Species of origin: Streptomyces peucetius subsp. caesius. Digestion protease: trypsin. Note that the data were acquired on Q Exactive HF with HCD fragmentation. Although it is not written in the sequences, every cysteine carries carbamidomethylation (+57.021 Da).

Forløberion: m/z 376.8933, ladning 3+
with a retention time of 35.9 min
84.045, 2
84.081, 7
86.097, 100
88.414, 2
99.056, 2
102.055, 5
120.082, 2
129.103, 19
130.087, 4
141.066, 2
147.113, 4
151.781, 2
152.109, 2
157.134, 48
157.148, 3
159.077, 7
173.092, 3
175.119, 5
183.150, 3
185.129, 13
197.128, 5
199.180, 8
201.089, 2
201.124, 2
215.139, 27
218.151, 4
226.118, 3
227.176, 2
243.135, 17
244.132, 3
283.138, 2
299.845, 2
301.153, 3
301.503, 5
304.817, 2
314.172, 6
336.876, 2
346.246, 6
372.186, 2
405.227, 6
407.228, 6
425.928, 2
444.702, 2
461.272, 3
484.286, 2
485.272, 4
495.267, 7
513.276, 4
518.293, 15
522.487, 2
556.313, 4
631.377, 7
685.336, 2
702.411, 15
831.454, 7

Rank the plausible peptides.
ALLEALGDKAK (99%)

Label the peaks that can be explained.
y1 (147.113) | y2 (218.151) | y3 (346.246) | y4 (461.272) | y5 (518.293) | y6 (631.377) | y7 (702.411) | y8 (831.454) | b2 (185.129) | y1-H2O (129.103) | y1-NH3 (130.087) | y2-NH3 (201.124) | y8-H2O(2+) (407.228) | a2 (157.134) | internal EA-CO (173.092) | internal LL-CO (199.180) | internal EA (201.089) | internal LE-CO (215.139) | internal LL (227.176) | internal LE (243.135) | internal GDK (301.153) | internal LEA (314.172) | internal GDKA (372.186) | imm. E-H2O (84.045) | imm. K-NH3 (84.081) | imm. L/I (86.097) | imm. E (102.055)

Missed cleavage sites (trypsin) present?
1, located after K9.

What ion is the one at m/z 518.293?
Identity of m/z 518.293: y5 - the last 5 residues (GDKAK), charge 1+.

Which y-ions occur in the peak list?
y1, y2, y3, y4, y5, y6, y7 and y8.

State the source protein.
Substrate-binding domain-containing protein (OGH68_29060, A0ABY6IDM4), residues 161 to 171.